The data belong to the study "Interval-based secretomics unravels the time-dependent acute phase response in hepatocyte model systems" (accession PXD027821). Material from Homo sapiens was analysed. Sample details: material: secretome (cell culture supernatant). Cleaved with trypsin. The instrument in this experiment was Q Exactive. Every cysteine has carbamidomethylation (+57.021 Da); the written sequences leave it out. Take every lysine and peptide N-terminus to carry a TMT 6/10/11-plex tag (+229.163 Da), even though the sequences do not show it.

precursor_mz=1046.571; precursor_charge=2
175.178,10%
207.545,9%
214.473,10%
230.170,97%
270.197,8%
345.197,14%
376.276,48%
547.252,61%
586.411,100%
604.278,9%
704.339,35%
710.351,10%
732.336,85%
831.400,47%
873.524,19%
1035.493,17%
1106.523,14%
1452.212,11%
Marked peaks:
| m/z | ion |
|---|---|
| 376.28 | y1 +K |
| 586.41 | y3 +PL |
| 873.52 | y6 +ASE |
| 345.20 | b1 +D |
| 547.25 | b3 +SD |
| 604.28 | b4 +G |
| 732.34 | b5 +Q |
| 831.40 | b6 +V |
| 1035.49 | b8 +FG |
| 1106.52 | b9 +A |
| 704.34 | a5 |
| 230.17 | cleaved tag |
Leading candidate: DSDGQVFGALASEPLK
Confidence: 99%
Modifications: only the fixed ones | Chemical formula: C87[13C]8H152N20[15N]2O30 | Matched intensity: 90% | Cleavages seen: 10 of 15 | Protein match: Oxidation resistance protein 1 (OXR1, Q8N573) | Measured neutral mass: 2091.127 Da | Residues the ladder does not order: S2-D3, F7-G8, A11-E13, P14-L15